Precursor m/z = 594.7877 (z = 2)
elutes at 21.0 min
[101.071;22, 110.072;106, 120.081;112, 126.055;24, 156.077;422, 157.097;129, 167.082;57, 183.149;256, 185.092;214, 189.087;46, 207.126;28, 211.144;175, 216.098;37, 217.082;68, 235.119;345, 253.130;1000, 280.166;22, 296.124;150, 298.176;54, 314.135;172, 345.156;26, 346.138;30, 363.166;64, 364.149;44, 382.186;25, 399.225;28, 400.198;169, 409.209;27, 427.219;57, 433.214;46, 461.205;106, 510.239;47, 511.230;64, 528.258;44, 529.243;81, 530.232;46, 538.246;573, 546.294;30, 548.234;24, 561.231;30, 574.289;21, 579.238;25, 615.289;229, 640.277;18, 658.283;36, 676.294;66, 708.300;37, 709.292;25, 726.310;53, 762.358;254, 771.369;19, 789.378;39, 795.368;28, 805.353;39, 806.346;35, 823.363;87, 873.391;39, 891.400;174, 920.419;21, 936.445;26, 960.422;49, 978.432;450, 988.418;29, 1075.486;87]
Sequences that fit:
- LPSEFSQFPH	0.99
Mods: none
Monoisotopic mass: 1187.5611 Da
Share of listed intensity explained: 91%
Protein match: Semenogelin-1 (SEMG1, P04279)
Residues: 32-41
Protein's organism: Homo sapiens
Termini: one end was not made by the enzyme
Annotation: 253.130 y(2) | 538.246 y(9)^2 | 978.432 y(8) | 156.077 y(1) | 235.119 y(2)-H2O | 183.149 a(2) | 762.358 y(6) | 615.289 y(5) | 185.092 int(PS) | 211.144 b(2) | 891.400 y(7) | 314.135 int(PSE) | 400.198 y(3) | 296.124 int(PSE-H2O) | 157.097 int(PS-CO) | 120.081 immonium F | 461.205 int(PSEF) | 110.072 immonium H | 1075.486 y(9) | 529.243 y(9)-H2O^2 | 217.082 int(SE) | 676.294 int(PSEFSQ) | 363.166 int(FSQ) | 511.230 y(4)-NH3 | 427.219 b(4) | 167.082 int(PS-H2O) | 298.176 b(3) | 960.422 y(8)-H2O | 510.239 int(FSQF) | 189.087 int(SE-CO) | 528.258 y(4) | 364.149 int(SEF) | 789.378 b(7) | 873.391 y(7)-H2O | 216.098 int(SQ) | 346.138 int(SEF-H2O) | 546.294 a(5) | 399.225 a(4) | 409.209 b(4)-H2O | 936.445 b(8) | 345.156 int(FSQ-H2O) | 382.186 y(3)-H2O | 548.234 int(PSEFS) | 280.166 b(3)-H2O | 101.071 immonium Q | 574.289 b(5) | 771.369 b(7)-H2O

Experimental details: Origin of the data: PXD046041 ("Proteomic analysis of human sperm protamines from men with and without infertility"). Material from Homo sapiens was analysed. Sample details: material: sperm; extract: acid-extracted protamines, gel bands of protamine 1 and 2. Peptides were produced with trypsin as the protease. Measurements were performed with Orbitrap Fusion Lumos as the instrument.